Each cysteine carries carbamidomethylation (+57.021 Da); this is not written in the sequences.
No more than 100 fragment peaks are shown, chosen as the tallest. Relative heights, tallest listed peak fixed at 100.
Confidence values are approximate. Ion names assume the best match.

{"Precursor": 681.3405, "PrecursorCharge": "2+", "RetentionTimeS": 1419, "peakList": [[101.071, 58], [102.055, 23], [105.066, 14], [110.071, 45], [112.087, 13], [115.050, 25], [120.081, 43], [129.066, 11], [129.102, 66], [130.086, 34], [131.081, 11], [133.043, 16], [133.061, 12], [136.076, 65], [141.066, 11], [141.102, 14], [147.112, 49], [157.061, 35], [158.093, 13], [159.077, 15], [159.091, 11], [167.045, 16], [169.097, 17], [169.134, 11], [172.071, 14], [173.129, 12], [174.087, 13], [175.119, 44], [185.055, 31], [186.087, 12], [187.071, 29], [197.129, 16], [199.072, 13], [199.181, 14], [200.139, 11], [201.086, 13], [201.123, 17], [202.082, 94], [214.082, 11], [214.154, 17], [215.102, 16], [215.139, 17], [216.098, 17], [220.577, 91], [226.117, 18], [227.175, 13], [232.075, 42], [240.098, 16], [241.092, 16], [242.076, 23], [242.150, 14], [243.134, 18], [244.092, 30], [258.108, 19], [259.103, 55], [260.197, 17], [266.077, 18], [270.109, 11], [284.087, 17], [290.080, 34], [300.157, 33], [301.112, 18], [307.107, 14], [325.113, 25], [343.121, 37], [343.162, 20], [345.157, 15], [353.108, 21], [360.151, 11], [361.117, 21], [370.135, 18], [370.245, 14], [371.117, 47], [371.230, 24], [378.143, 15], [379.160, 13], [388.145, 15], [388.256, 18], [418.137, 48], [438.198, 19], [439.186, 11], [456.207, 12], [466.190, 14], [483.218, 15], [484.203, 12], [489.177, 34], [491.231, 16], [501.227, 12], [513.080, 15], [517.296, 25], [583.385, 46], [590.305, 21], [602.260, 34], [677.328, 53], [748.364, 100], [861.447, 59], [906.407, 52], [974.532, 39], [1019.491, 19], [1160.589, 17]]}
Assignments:
  147.112 y1 +K
  260.197 y2 +I
  388.256 y3 +Q
  517.296 y4 +E
  677.328 y5 +C
  748.364 y6 +A
  861.447 y7 +L
  974.532 y8 +L
  1160.589 y10 +GE
  202.082 b2 +SN
  259.103 b3 +G
  388.145 b4 +E
  501.227 b5 +L
  129.102 y1-H2O
  130.086 y1-NH3
  370.245 y3-H2O
  371.230 y3-NH3
  185.055 b2-NH3
  241.092 b3-H2O
  242.076 b3-NH3
  370.135 b4-H2O
  371.117 b4-NH3
  483.218 b5-H2O
  484.203 b5-NH3
  174.087 a2
  360.151 a4
  300.157 internal GEL
  301.112 internal NGE
  345.157 internal LAC
  361.117 internal ACE
  418.137 internal CEQ
  489.177 internal ACEQ
  101.071 immonium Q
  102.055 immonium E
  133.043 immonium C(cam)
Call: SNGELLACEQIK (99%)
Error: +0.6 ppm; Intensity explained: 45%; Backbone bonds with an ion: 10 of 11; Protein: 60S ribosomal protein L18a (PF3D7_1341200, Q8IDS6); Organism: Plasmodium falciparum; Precursor neutral mass: 1360.666 Da

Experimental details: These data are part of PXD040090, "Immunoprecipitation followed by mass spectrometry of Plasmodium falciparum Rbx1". The material is from Plasmodium falciparum 3D7. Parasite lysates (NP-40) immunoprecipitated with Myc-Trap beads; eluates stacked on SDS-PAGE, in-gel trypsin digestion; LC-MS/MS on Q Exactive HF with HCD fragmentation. Conditions of this sample: genotype: episomal PfRbx1-myc expression; treatment: Myc-Trap immunoprecipitation; extract: anti-Myc immunoprecipitate eluate. Proteolysis was carried out with trypsin. MS instrument: Q Exactive HF | fragmentation: HCD.